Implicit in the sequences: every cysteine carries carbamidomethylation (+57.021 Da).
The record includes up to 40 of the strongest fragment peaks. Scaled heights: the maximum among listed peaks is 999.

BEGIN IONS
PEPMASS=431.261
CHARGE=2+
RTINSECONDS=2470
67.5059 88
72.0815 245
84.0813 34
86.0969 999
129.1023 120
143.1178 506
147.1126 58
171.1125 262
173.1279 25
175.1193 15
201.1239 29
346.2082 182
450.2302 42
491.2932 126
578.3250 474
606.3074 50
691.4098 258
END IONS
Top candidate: GLLSSTRK
Confidence: near certain, 99%
Other candidates: -
Mods: none; Theoretical neutral mass: 860.5080 Da; Bond coverage: 4 of 7; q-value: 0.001; From protein: Transcriptional regulator, AraC family (PP_1313, Q88N99); Residues: 259-266; Precursor neutral mass: 860.507 Da; Order not shown by the fragments: G1-L2, S5-R7
What each peak is:
* 84.0813 = immonium K-NH3
* 86.0969 = immonium L/I
* 129.1023 = y(1)-H2O
* 143.1178 = a(2)
* 147.1126 = y(1)
* 171.1125 = b(2)
* 173.1279 = internal-LS-CO
* 201.1239 = internal-LS
* 346.2082 = y(6)^2
* 491.2932 = y(4)
* 578.3250 = y(5)
* 691.4098 = y(6)

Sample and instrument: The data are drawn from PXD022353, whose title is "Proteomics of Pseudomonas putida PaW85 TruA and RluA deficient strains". Sample species: Pseudomonas putida KT2440. Conditions of this sample: strain: PaW85 (KT2440 isogenic); material: whole cells; genotype: wild type; medium: M9 glucose + casamino acids; time: mid-log phase. The proteins underwent trypsin digestion. The data come from LTQ Orbitrap XL.